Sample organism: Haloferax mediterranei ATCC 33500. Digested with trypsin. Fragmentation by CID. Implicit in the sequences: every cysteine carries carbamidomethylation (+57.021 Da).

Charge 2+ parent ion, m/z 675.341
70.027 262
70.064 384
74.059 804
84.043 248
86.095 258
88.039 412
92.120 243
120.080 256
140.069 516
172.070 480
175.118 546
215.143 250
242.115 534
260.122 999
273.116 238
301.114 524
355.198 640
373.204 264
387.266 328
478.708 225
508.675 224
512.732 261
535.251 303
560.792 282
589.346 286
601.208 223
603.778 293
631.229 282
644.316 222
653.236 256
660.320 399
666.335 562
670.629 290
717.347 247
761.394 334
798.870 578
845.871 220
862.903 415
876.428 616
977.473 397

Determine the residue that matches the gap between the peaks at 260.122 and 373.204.
The gap is 113.082, which matches leucine or isoleucine (L/I), residue mass 113.084.

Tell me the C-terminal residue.
R, that is, arginine.

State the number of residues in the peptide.
Residues: 13.

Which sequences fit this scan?
  TGTLTDGDMAVLR, 99%

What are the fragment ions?
175.118	y1
387.266	y3
589.346	y5
761.394	y7
876.428	y8
977.473	y9
260.122	b3
373.204	b4
242.115	b3-H2O
355.198	b4-H2O
74.059	a1
666.335	p-H2O++
86.095	immonium L/I
88.039	immonium D

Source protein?
Cation-transporting ATPase (tpa04, I3R348), residues 514 to 526 (other genes whose proteins hold it: 1).

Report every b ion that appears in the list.
b3 and b4.

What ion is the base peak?
Peak at m/z 260.122, assigned b3: the first 3 residues (TGT), charge 1+.

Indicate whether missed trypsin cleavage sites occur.
Missed cleavages: none.